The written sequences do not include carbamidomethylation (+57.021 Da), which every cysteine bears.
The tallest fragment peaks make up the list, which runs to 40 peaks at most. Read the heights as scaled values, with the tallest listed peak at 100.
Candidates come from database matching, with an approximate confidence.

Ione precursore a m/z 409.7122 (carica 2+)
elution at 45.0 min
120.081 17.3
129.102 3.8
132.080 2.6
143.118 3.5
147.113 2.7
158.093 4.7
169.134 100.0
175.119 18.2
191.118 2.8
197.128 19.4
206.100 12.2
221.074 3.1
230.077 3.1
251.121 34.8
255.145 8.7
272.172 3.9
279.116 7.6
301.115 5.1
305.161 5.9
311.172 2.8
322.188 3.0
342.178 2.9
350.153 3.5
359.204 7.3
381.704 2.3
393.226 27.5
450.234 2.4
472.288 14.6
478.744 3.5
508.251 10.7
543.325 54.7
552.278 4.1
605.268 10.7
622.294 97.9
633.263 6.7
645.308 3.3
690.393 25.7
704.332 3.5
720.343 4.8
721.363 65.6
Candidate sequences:
1) PVNDAFR, 99%
Modifications: none; Molecular formula: C36H55N11O11; Calculated mass: 817.4083 Da; Explained intensity: 64%; Cleavages seen: 6 of 6; Protein: Serpin peptidase inhibitor, clade D (heparin cofactor), member 1 (serpind1, A0A8C4F9N2); Protein positions: 236-242; Specificity: one end was not made by the enzyme; Order not shown by the fragments: none
Fragment ions: 175.119 (y1 +R), 322.188 (y2 +F), 393.226 (y3 +A), 508.251 (y4 +D), 622.294 (y5 +N), 721.363 (y6 +V), 197.128 (b2 +PV), 311.172 (b3 +N), 158.093 (y1-NH3), 305.161 (y2-NH3), 605.268 (y5-NH3), 704.332 (y6-NH3), 169.134 (a2), 230.077 (internal ND), 301.115 (internal NDA), 120.081 (imm. F)

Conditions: Derived from Dicentrarchus labrax. Sample details: material: blood serum. enzyme=trypsin. Instrument = Orbitrap Exploris 480.